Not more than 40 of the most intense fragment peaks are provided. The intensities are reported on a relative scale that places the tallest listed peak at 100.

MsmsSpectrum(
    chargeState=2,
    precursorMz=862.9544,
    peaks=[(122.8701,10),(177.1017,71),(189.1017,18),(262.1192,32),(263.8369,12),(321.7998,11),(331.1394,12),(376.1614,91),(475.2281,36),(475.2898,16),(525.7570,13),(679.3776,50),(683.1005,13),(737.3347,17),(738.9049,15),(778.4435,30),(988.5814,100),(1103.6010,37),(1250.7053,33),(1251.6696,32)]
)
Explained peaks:
- 475.2898: y4
- 679.3776: y6 +FG
- 778.4435: y7 +V
- 988.5814: y9 +PI
- 1103.6010: y10 +D
- 262.1192: b2 +(cam)-FG
- 376.1614: b3 +N
- 475.2281: b4 +V
- 737.3347: b6 +FD
- 177.1017: a1
Peptide call: (cam)-FGNVFDPIVFGSIQK
Probability: 75%
Other possibilities: another sequence or form, 25%
Measured neutral mass: 1723.894 Da

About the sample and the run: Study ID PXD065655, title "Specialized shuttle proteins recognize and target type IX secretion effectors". organism=Flavobacterium johnsoniae. The sample: strain: CJ1827 (streptomycin-resistant derivative of ATCC 17061); material: cell lysate; medium: Casitone Yeast Extract (CYE); extract: anti-GFP co-immunoprecipitation after DSSO cross-linking. Cleavage enzyme: trypsin. Acquired on Q Exactive Plus. The peak lists were processed by MaxQuant, which moves fragments of known charge to their 1+ m/z.